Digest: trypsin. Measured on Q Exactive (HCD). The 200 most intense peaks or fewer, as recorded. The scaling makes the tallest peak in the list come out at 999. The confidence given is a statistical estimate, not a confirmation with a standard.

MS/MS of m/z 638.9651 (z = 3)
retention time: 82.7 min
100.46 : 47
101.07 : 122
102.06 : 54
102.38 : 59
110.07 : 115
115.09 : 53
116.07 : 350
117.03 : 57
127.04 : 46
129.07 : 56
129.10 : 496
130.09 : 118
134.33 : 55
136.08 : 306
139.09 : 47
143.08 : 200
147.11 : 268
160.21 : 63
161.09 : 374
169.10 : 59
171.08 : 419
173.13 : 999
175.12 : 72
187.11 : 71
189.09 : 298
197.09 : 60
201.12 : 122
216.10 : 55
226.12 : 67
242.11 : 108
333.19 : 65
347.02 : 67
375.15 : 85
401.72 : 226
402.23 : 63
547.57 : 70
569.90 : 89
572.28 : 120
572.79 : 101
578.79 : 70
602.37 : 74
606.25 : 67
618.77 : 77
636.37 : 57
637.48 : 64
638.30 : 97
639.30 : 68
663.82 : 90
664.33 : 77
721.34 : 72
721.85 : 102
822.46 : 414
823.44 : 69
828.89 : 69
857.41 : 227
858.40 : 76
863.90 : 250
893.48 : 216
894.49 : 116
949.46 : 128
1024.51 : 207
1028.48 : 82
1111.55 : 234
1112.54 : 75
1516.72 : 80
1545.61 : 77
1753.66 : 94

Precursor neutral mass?
Subtract 1.00728 from the m/z and multiply the result by 3: 1913.873 Da.

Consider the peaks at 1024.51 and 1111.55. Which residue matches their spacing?
The gap equals 87.04 and corresponds to serine (S), which has a residue mass of 87.03.

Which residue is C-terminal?
Arginine, i.e. R.

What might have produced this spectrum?
STADVDSGASMAGYADLKR - 99%

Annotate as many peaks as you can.
175.12: y1; 602.37: y5; 822.46: y7; 893.48: y8; 1024.51: y9; 1111.55: y10; 663.82: y13^2+; 721.34: y14^2+; 863.90: y17^2+; 189.09: b2; 375.15: b4; 171.08: b2-18; 242.11: b3-18; 161.09: a2; 216.10: SGA internal; 136.08: Imm-Y; 664.33: y13^2+ M+1; 894.49: y8 M+1

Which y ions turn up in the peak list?
y1, y5, y7, y8, y9, y10, y13, y14 and y17.

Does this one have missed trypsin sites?
1, after K18.

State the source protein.
Coiled-coil domain-containing protein 126 (Ccdc126, Q8BIS8), residues 66 to 84.